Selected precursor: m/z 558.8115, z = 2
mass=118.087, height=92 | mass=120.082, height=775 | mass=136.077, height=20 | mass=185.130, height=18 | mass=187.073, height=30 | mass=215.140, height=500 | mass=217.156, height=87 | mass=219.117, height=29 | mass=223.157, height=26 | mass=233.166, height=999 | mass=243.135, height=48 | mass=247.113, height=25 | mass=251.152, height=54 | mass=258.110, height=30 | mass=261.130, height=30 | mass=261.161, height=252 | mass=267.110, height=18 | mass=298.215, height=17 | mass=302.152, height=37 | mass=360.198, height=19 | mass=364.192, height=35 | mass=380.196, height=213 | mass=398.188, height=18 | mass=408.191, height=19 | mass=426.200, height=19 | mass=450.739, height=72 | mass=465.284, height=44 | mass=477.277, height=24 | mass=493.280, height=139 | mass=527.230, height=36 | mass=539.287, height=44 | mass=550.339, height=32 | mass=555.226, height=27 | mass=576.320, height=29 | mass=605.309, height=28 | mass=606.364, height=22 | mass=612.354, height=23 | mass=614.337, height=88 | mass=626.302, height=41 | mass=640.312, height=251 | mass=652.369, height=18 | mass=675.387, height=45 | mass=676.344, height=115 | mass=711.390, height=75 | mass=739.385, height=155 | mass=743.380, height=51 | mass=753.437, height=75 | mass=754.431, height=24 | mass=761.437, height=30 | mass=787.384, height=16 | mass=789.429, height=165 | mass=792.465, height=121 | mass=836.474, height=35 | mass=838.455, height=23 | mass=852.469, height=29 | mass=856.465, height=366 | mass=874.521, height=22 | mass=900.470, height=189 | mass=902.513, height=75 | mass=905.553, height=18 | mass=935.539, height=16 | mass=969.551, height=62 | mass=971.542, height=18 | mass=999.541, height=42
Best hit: FILEHIM(ox)VV
Chance of being right: 99%
Modified residues: oxidation on M7 | Monoisotopic mass: 1115.6049 Da | Error: +3.2 ppm | Matched intensity: 76% | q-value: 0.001 | Taxon: Homo sapiens | Observed mass: 1115.608 Da
Ion assignments:
mass=118.087, height=92 y1 | mass=120.082, height=775 F immonium | mass=136.077, height=20 n/a | mass=185.130, height=18 n/a | mass=187.073, height=30 n/a | mass=215.140, height=500 LE-CO internal | mass=217.156, height=87 y2 | mass=219.117, height=29 M(ox)V-CO internal | mass=223.157, height=26 HI-CO internal | mass=233.166, height=999 a2 | mass=243.135, height=48 LE internal | mass=247.113, height=25 M(ox)V internal | mass=251.152, height=54 HI internal | mass=258.110, height=30 n/a | mass=261.130, height=30 IM(ox) internal | mass=261.161, height=252 b2 | mass=267.110, height=18 EH internal | mass=298.215, height=17 n/a | mass=302.152, height=37 n/a | mass=360.198, height=19 IM(ox)V internal | mass=364.192, height=35 y3 | mass=380.196, height=213 LEH internal | mass=398.188, height=18 HIM(ox) internal | mass=408.191, height=19 n/a | mass=426.200, height=19 n/a | mass=450.739, height=72 b7++ | mass=465.284, height=44 n/a | mass=477.277, height=24 y4 | mass=493.280, height=139 ILEH internal | mass=527.230, height=36 EHIM(ox) internal | mass=539.287, height=44 n/a | mass=550.339, height=32 y5-CH4SO | mass=555.226, height=27 n/a | mass=576.320, height=29 n/a | mass=605.309, height=28 n/a | mass=606.364, height=22 n/a | mass=612.354, height=23 n/a | mass=614.337, height=88 y5 | mass=626.302, height=41 n/a | mass=640.312, height=251 n/a | mass=652.369, height=18 n/a | mass=675.387, height=45 n/a | mass=676.344, height=115 n/a | mass=711.390, height=75 n/a | mass=739.385, height=155 n/a | mass=743.380, height=51 y6 | mass=753.437, height=75 b6 | mass=754.431, height=24 n/a | mass=761.437, height=30 n/a | mass=787.384, height=16 n/a | mass=789.429, height=165 n/a | mass=792.465, height=121 y7-CH4SO | mass=836.474, height=35 b7-CH4SO | mass=838.455, height=23 y7-H2O | mass=852.469, height=29 n/a | mass=856.465, height=366 y7 | mass=874.521, height=22 n/a | mass=900.470, height=189 b7 | mass=902.513, height=75 n/a | mass=905.553, height=18 y8-CH4SO | mass=935.539, height=16 b8-CH4SO | mass=969.551, height=62 y8 | mass=971.542, height=18 a8 | mass=999.541, height=42 b8

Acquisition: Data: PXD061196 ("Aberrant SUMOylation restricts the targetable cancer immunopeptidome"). The specimen is from Homo sapiens. Sample conditions: strain: Karpas-1106P; material: cells (cell line); health: primary mediastinal large B-cell lymphoma; extract: HLA class-I bound peptides (W6/32 immunopurification). The peptides were analyzed without enzymatic digestion. Setup: Q Exactive, HCD.